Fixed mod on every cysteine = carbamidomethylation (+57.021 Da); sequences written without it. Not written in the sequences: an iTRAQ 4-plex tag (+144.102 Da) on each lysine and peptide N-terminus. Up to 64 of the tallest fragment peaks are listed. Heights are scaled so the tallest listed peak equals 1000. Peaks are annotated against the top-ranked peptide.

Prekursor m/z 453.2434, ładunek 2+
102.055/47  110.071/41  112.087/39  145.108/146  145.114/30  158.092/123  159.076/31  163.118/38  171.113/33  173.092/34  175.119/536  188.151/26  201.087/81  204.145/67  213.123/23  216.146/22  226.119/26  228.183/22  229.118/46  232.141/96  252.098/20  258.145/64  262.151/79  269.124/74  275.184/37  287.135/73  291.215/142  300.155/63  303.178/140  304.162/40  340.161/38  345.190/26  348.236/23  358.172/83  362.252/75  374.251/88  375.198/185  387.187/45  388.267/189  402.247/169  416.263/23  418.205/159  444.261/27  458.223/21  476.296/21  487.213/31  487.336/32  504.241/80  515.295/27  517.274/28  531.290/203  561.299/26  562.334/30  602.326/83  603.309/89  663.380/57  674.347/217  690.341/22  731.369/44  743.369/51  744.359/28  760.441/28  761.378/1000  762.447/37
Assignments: 102.055: Imm-E | 112.087: Imm-R-17 | 145.108: tag ion | 158.092: y1-17 | 171.113: int AV | 173.092: int EA-28 | 175.119: y1 | 201.087: int EA | 204.145: a1 | 229.118: int VE | 232.141: b1 | 275.184: a2 | 287.135: y2-17 | 300.155: int AVE | 303.178: b2 | 304.162: y2 | 358.172: y3-17 | 374.251: a3 | 375.198: y3 | 402.247: b3 | 487.213: y4-17 | 504.241: y4 | 531.290: b4 | 602.326: b5 | 603.309: y5 | 674.347: y6 | 731.369: b6
Best hit: SAVEAER
Confidence: very high
Alternative assignments: none found
Mods: only the fixed ones; Molecular formula: C34[13C]3H64N11[15N]O14; Calculated mass: 904.4736 Da; Precursor error: -1.5 ppm; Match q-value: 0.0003; Taxon: Mus musculus; Observed mass: 904.472 Da; Order not shown by the fragments: none

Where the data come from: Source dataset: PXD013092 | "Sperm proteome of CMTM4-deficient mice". Sample species: Mus musculus. Sample details: material: sperm; itraq mix: Cmtm4 knockout and wild type. For digestion, trypsin was used. Spectra from Q Exactive.